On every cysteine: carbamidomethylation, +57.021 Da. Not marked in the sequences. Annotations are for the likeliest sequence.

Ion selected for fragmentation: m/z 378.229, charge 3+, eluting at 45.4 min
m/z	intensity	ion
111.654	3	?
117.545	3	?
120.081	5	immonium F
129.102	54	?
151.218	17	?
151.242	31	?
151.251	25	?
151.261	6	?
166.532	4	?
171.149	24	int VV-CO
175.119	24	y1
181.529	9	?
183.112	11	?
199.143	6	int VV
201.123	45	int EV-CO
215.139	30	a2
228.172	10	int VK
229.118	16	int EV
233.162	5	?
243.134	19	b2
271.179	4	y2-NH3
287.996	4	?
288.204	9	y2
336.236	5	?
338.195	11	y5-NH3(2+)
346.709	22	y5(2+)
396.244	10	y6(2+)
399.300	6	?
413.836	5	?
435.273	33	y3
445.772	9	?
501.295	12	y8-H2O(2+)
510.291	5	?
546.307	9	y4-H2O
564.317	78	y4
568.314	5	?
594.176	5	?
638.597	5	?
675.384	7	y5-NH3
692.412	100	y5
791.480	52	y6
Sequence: LEVVKEFLR [very strong, 99%]
Mods: none
Molecular formula: C53H89N13O14
Calculated monoisotopic mass: 1131.6652 Da
Explained intensity: 71%
Cleavages seen: 7 of 8
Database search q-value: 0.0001
Protein: Uncharacterized protein CXorf38 (CXorf38, Q8TB03)
Location: 272-280
Order not fixed by the main ion series: L1-E2

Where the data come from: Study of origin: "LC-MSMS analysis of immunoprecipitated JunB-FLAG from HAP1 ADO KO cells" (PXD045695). The sample analysed here came from Homo sapiens. Recorded for this sample: strain: HAP1; material: cells; genotype: ADO knockout, transfected with JUNB-FLAG plasmid; health: chronic myelogenous leukemia derived cell line; treatment: non-targeting control siRNA; dose: 25 nM siRNA; medium: IMDM; extract: JUNB-FLAG immunoprecipitation (Flag-Trap), Arg-C digest. Acquisition: HCD on Orbitrap Eclipse.